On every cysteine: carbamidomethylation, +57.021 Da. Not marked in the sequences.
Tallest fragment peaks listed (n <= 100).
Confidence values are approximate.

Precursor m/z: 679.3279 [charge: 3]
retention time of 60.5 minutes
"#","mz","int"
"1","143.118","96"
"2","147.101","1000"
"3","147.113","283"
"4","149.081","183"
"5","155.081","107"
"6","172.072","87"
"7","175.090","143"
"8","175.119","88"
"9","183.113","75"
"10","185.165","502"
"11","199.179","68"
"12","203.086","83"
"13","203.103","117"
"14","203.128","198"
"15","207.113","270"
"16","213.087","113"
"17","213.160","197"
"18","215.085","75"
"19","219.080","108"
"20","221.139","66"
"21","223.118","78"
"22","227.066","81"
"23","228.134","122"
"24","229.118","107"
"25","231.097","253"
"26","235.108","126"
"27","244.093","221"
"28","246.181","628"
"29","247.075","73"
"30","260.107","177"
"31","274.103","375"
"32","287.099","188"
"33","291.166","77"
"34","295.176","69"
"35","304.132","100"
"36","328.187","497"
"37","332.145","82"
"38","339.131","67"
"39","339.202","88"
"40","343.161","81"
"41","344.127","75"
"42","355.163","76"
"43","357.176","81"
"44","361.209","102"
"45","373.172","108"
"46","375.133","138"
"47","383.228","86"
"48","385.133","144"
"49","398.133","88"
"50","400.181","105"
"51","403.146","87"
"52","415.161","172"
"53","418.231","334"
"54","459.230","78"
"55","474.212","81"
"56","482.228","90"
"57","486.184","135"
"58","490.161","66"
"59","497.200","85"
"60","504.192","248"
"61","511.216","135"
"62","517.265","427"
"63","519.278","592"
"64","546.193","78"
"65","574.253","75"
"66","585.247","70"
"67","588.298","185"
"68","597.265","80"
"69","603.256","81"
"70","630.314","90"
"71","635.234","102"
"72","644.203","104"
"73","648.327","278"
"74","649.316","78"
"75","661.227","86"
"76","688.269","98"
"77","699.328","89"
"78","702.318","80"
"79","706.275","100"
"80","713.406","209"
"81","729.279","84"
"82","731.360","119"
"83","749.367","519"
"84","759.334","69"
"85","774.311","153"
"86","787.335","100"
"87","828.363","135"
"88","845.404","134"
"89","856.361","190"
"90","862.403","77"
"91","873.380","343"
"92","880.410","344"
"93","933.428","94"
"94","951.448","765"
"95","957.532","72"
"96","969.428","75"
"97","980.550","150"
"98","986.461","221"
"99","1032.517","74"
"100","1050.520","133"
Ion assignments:
| m/z | ion |
|---|---|
| 147.113 | y1 |
| 172.072 | int(GN) |
| 175.090 | int(AM-CO) |
| 185.165 | a2 |
| 203.086 | int(AM) |
| 203.103 | int(TE-CO) |
| 213.087 | int(TE-H2O) |
| 213.160 | b2 |
| 219.080 | int(DM-CO) |
| 228.134 | int(NI) |
| 229.118 | int(LD) |
| 231.097 | int(TE) |
| 244.093 | int(QD) |
| 246.181 | y2 |
| 247.075 | int(DM) |
| 260.107 | int(MQ) |
| 274.103 | int(TGD) |
| 287.099 | int(DGN) |
| 304.132 | int(AMT) |
| 328.187 | b3 |
| 332.145 | int(TET) |
| 361.209 | y3 |
| 373.172 | int(TGDV) |
| 375.133 | int(DMQ) |
| 400.181 | int(DGNI) |
| 403.146 | int(ETGD) |
| 415.161 | int(QDGN) |
| 418.231 | y4 |
| 459.230 | b4 |
| 490.161 | int(DMQD) |
| 519.278 | y5 |
| 630.314 | y6-H2O |
| 648.327 | y6 |
| 702.318 | b6 |
| 731.360 | y7-H2O |
| 749.367 | y7 |
| 759.334 | b7 |
| 856.361 | b8-NH3 |
| 862.403 | y8-H2O |
| 873.380 | b8 |
| 880.410 | y8 |
| 933.428 | y9-H2O |
| 951.448 | y9 |
| 969.428 | b9-NH3 |
| 986.461 | b9 |
| 1050.520 | y10 |
Best match: VLDMQDGNIVAMTETGDVK, 99%
Modified residues: none
Precursor error: +0.8 ppm
Matched intensity: 58%
Protein's organism: Madurella mycetomatis
Neutral mass: 2034.962 Da

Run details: Sampled organism(s): Madurella mycetomatis. Experimental condition: strain: MM55; material: mycelia; treatment: iron limitation; time: 7 days; medium: iron-deplete yeast nitrogen base with glucose and glutamine, pH 6.5; extract: SDS lysate, FASP tryptic digest. Enzyme used for proteolysis: trypsin. Recorded with HCD fragmentation (instrument: Q Exactive).